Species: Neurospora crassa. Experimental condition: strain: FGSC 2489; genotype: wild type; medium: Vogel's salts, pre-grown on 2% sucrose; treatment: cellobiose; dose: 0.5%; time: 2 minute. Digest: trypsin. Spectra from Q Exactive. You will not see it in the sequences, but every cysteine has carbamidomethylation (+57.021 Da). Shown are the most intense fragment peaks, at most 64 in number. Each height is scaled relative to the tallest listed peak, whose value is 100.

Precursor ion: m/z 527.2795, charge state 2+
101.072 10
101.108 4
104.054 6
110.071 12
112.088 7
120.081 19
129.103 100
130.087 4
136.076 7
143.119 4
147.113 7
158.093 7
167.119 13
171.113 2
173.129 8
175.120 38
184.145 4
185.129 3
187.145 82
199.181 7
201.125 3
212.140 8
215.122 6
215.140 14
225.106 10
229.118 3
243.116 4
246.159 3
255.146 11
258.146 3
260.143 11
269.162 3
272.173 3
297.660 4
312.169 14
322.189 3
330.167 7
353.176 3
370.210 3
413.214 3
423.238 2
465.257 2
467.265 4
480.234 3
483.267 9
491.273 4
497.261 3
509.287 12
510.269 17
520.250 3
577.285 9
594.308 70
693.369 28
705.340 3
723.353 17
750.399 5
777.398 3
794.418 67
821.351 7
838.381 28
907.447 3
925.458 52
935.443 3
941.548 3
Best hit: KMTVGNTFR [high]
PTMs: none
Formula: C45H76N14O13S
Calculated mass: 1052.5437 Da
Mass error: +0.7 ppm
Share of listed intensity explained: 40%
Backbone bonds with an ion: 7 of 8
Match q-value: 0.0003
Protein: Mitochondrial DNA replication protein YHM2 (NCU01689, V5INK3)
Observed mass: 1052.544 Da
Assigned peaks: 594.31 -> y5, 794.42 -> y7, 925.46 -> y8, 175.12 -> y1, 693.37 -> y6, 120.08 -> imm(F), 260.14 -> b2, 158.09 -> y1-NH3, 112.09 -> imm(R-NH3), 104.05 -> imm(M), 243.12 -> b2-NH3, 101.11 -> a1, 258.15 -> int. TVG, 777.40 -> y7-NH3, 322.19 -> y2, 520.25 -> y4-NH3, 907.45 -> y8-H2O, 423.24 -> y3